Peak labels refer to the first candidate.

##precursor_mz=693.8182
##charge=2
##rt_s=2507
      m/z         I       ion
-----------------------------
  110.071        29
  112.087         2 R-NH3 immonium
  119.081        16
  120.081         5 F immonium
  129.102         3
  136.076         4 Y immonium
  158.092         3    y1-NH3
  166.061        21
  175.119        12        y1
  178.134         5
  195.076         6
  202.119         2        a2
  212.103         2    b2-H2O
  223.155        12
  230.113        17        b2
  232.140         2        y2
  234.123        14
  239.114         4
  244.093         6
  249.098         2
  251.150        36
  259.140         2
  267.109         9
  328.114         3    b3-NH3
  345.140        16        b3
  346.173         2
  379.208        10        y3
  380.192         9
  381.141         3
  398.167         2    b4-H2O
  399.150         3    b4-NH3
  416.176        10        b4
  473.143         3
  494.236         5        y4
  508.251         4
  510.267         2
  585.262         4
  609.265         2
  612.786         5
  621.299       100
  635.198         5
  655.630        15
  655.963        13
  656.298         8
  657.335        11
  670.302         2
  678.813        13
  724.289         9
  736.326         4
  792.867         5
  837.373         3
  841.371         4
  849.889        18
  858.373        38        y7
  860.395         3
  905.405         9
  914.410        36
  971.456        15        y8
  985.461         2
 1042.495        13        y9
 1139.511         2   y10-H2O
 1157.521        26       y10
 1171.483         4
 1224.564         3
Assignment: TQDAIYSNDFGR
Estimated probability: 0.99
Alternatives: n/a
Modifications: none; Elemental formula: C59H87N17O22; Monoisotopic mass: 1385.6212 Da; Intensity explained: 29%; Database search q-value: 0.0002; Protein's organism: Brassica napus; Measured neutral mass: 1385.622 Da; Order not shown by the fragments: T1-Q2, Y6-N8

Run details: Alkaline extraction (pH 12.5), acid precipitation (pH 4.5), resolubilization at pH 7.2, 3 kDa ultrafiltration; DTT/IAA, S-trap trypsin digestion; nanoLC C18 100-min gradient, Orbitrap Exploris 480 DDA. Experimental condition: organism: Brassica napus; material: rapeseed protein isolate; extract: alkaline extraction, acid precipitation, soluble at pH 7.2, ultrafiltration 3 kDa. Protease: trypsin. How were the spectra acquired? On Orbitrap Exploris 480, using HCD.